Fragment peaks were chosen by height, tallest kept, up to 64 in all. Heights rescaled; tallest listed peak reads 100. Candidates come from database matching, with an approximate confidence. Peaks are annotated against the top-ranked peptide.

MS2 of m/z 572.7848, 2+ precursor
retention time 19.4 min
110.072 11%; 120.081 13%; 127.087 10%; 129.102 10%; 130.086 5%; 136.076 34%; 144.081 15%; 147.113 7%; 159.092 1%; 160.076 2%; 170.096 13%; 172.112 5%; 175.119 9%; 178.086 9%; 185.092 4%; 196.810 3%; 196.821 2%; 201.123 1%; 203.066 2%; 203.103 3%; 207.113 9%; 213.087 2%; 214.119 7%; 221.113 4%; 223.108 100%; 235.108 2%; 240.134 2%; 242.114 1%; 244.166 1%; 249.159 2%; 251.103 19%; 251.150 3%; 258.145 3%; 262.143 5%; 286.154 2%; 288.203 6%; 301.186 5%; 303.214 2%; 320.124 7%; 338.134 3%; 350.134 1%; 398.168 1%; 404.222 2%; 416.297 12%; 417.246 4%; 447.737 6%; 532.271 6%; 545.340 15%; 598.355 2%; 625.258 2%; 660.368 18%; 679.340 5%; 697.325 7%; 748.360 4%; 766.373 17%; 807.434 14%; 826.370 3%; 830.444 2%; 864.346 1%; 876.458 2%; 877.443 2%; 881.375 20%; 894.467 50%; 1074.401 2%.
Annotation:
  223.108 a(2)
  894.467 y(7)
  136.076 Y immonium
  251.103 b(2)
  660.368 y(5)
  545.340 y(4)
  807.434 y(6)
  120.081 F immonium
  416.297 y(3)
  129.102 y(1)-H2O
  207.113 int(SF-CO)
  320.124 b(3)-H2O
  147.113 y(1)
  447.737 y(7)++
  130.086 y(1)-NH3
  338.134 b(3)
  235.108 int(SF)
  303.214 y(2)
  877.443 y(7)-NH3
  876.458 y(7)-H2O
  404.222 y(6)++
  398.168 int(YSF)
  350.134 int(SFD)
Likeliest peptide: SYSFDEIRK (confidence 99%)
Mods: none | Calculated monoisotopic mass: 1143.5560 Da | Error: -0.9 ppm | Bond coverage: 7 of 8 | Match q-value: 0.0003 | Organism: Homo sapiens | Observed mass: 1143.555 Da | Order taken from the database: S1-Y2

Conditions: The sample originates from Homo sapiens. Experimental condition: material: sputum. Protein cleavage by trypsin. Instrument used: Q Exactive HF.